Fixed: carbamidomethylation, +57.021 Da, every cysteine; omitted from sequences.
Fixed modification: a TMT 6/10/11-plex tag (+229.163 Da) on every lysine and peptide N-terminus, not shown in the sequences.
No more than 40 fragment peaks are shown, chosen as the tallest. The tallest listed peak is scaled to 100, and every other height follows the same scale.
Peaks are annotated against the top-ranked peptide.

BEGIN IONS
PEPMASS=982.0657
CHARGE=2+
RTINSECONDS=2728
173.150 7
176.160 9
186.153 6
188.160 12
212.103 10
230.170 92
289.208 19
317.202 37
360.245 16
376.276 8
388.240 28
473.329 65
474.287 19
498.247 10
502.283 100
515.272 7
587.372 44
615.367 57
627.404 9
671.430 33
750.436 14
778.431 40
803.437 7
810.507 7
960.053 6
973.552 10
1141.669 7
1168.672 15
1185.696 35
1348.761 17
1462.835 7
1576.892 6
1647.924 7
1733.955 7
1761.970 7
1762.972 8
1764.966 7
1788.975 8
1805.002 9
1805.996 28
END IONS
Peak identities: 376.28 = y1 | 473.33 = y2 | 671.43 = y4 | 1185.70 = y8 | 1348.76 = y9 | 317.20 = b1 | 388.24 = b2 | 502.28 = b3 | 615.37 = b4 | 778.43 = b5 | 810.51 = y5-NH3 | 1168.67 = y8-NH3 | 289.21 = a1 | 360.25 = a2 | 474.29 = a3 | 587.37 = a4 | 750.44 = a5 | 973.55 = precursor-NH3++ | 212.10 = int PN | 515.27 = int PNFR | 230.17 = cleaved tag
Call: SANIYPNFRPTPK, probability 0.99
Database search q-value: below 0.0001
From protein: NADH dehydrogenase [ubiquinone] 1 beta subcomplex subunit 4 (Ndufb4, Q9CQC7)
Protein positions: 73-85
Measured neutral mass: 1962.117 Da
Order taken from the database: P6-R9, P10-T11

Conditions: Taxonomy: Mus musculus. Recorded for this sample: material: skeletal muscle. Protein digestion was performed with trypsin. Recorded on Q Exactive HF.